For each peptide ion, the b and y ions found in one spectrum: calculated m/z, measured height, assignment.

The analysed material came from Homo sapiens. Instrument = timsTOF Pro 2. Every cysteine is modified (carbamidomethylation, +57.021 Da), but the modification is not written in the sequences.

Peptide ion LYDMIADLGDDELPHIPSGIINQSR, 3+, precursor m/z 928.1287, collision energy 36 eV
[392.182:1000] [b3+]
[486.267:461] [y9++]
[523.222:568] [b4+]
[636.306:290] [b5+]
[659.865:468] [y12++]
[707.343:302] [b6+]
[822.370:491] [b7+]
[874.474:59] [y8+]
[906.430:337] [b16++]
[924.466:260] [y17++]
[935.454:396] [b8+]
[971.527:130] [y9+]
[981.008:408] [y18++]
[992.476:296] [b9+]
[1038.521:461] [y19++]
[1074.040:385] [y20++]
[1130.582:681] [y21++]
[1196.102:172] [y22++]
[1197.088:225] [b22++]
[1253.616:663] [y23++]
[1464.656:183] [b13+]

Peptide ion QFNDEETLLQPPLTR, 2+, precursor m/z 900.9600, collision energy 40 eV
[486.303:219] [y4+]
[583.356:1000] [y5+]
[634.247:64] [b5+]
[711.415:364] [y6+]
[763.289:300] [b6+]
[824.499:212] [y7+]
[864.337:232] [b7+]
[937.583:158] [y8+]
[977.421:30] [b8+]
[1038.631:71] [y9+]
[1218.564:81] [b10+]

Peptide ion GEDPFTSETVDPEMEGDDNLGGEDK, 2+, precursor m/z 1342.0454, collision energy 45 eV
[505.225:1000] [y5+]
[647.267:573] [b6+]
[847.379:549] [y8+]
[964.389:805] [b9+]
[1063.458:610] [b10+]
[1178.485:500] [b11+]
[1505.606:708] [y14+]

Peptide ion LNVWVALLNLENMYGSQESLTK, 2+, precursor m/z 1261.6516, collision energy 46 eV
[327.203:727] [b3+]
[448.277:568] [y4+]
[577.319:636] [y5+]
[612.350:705] [b5+]
[683.388:284] [b6+]
[792.410:716] [y7+]
[796.472:602] [b7+]
[849.431:500] [y8+]
[909.556:239] [b8+]
[1012.495:500] [y9+]
[1023.599:250] [b9+]
[1136.683:307] [b10+]
[1143.535:227] [y10+]
[1257.578:273] [y11+]
[1379.768:705] [b12+]
[1386.621:432] [y12+]
[1499.705:1000] [y13+]
[1613.748:523] [y14+]
[1673.872:466] [b14+]

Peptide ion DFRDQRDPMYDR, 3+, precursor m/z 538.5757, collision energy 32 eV
[263.103:631] [b2+]
[290.146:532] [y2+]
[341.155:973] [y5++]
[409.699:676] [b6++]
[419.204:171] [b3+]
[453.209:514] [y3+]
[467.212:667] [b7++]
[515.739:1000] [b8++]
[534.231:171] [b4+]
[540.748:775] [y8++]
[584.250:450] [y4+]
[598.262:910] [y9++]
[662.289:622] [b5+]
[662.791:450] [b10++]
[681.302:342] [y5+]
[720.304:648] [b11++]
[796.329:504] [y6+]
[818.390:595] [b6+]

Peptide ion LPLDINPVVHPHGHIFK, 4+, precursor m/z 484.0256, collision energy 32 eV
[294.181:1000] [y2+]
[418.232:871] [y7++]
[439.255:980] [b4+]
[486.762:406] [y8++]
[536.296:277] [y9++]
[544.324:426] [y4+]
[552.339:852] [b5+]
[585.830:594] [y10++]
[598.345:287] [b11++]
[601.346:743] [y5+]
[634.357:951] [y11++]
[666.382:594] [b6+]
[738.405:475] [y6+]
[835.457:396] [y7+]
[972.516:89] [y8+]
[1267.706:307] [y11+]

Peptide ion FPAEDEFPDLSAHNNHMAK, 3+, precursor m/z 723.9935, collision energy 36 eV
[245.128:396] [b2+]
[349.190:662] [y3+]
[426.201:500] [y7++]
[445.208:130] [b4+]
[461.719:442] [y8++]
[486.249:428] [y4+]
[505.235:480] [y9++]
[560.235:260] [b5+]
[561.777:506] [y10++]
[600.292:435] [y5+]
[619.291:422] [y11++]
[667.817:435] [y12++]
[689.278:1000] [b6+]
[714.335:143] [y6+]
[728.823:617] [b13++]
[741.351:474] [y13++]
[805.873:396] [y14++]
[836.346:468] [b7+]
[842.866:597] [b15++]
[851.394:552] [y7+]
[863.386:493] [y15++]
[911.395:487] [b16++]
[922.431:325] [y8+]
[927.907:468] [y16++]
[963.426:864] [y17++]
[976.915:435] [b17++]
[1009.463:480] [y9+]
[1011.952:565] [y18++]
[1048.426:279] [b9+]
[1122.547:409] [y10+]
[1161.510:520] [b10+]
[1237.574:468] [y11+]
[1248.542:461] [b11+]
[1319.579:266] [b12+]
[1334.627:169] [y12+]

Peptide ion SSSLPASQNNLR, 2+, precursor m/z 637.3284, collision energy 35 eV
[375.187:424] [b4+]
[402.246:328] [y3+]
[472.240:333] [b5+]
[516.289:435] [y4+]
[543.277:446] [b6+]
[731.379:367] [y6+]
[802.417:1000] [y7+]
[899.469:955] [y8+]
[1099.585:277] [y10+]